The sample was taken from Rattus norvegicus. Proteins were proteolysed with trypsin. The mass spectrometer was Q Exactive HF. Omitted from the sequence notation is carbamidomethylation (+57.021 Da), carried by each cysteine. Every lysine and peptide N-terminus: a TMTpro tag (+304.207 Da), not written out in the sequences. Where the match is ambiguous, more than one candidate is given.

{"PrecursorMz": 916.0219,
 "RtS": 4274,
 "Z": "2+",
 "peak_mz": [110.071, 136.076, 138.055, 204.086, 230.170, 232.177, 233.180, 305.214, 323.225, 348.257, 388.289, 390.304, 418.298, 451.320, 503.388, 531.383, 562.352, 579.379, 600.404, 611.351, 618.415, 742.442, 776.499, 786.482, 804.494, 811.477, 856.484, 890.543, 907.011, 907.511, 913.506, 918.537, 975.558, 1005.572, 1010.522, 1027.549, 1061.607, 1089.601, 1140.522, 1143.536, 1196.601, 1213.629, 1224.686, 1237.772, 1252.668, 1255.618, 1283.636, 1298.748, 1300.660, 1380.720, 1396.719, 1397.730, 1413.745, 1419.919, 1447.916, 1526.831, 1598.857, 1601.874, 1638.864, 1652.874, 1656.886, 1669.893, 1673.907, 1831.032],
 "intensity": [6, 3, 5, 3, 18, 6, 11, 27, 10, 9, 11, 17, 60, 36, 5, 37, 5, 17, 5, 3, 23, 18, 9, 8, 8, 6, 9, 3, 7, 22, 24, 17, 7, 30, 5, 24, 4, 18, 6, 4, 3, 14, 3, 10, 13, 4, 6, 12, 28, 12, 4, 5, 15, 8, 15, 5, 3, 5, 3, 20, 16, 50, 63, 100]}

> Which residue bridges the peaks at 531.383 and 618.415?
Observed 87.032, residue mass 87.032, matched to serine (S).

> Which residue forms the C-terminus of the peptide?
Lysine (K).

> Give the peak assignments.
- y1, 451.320
- y2, 579.379
- y3, 742.442
- y4, 856.484
- y5, 913.506
- y6, 1027.549
- y7, 1213.629
- y8, 1300.660
- y9, 1413.745
- b1, 418.298
- b2, 531.383
- b3, 618.415
- b4, 804.494
- b5, 918.537
- b6, 975.558
- b7, 1089.601
- b8, 1252.668
- b9, 1380.720
- y2-NH3, 562.352
- y6-NH3, 1010.522
- y7-NH3, 1196.601
- y8-NH3, 1283.636
- y9-NH3, 1396.719
- b3-H2O, 600.404
- b4-H2O, 786.482
- a1, 390.304
- a2, 503.388
- a4, 776.499
- a5, 890.543
- a7, 1061.607
- p-H2O(2+), 907.011
- p-NH3(2+), 907.511
- p, 1831.032
- imm(Y), 136.076
- cleaved tag, 305.214
- y9-NH3 iso1, 1397.730

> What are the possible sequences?
LISWNGNYQK
ID confidence: 99%
Probably mixed in: AATGISKPLPPVPPSICK/3 at m/z 915.89, with y2 611.351, y6 1005.572, b7 1237.772, y9 1298.748, b9 1447.916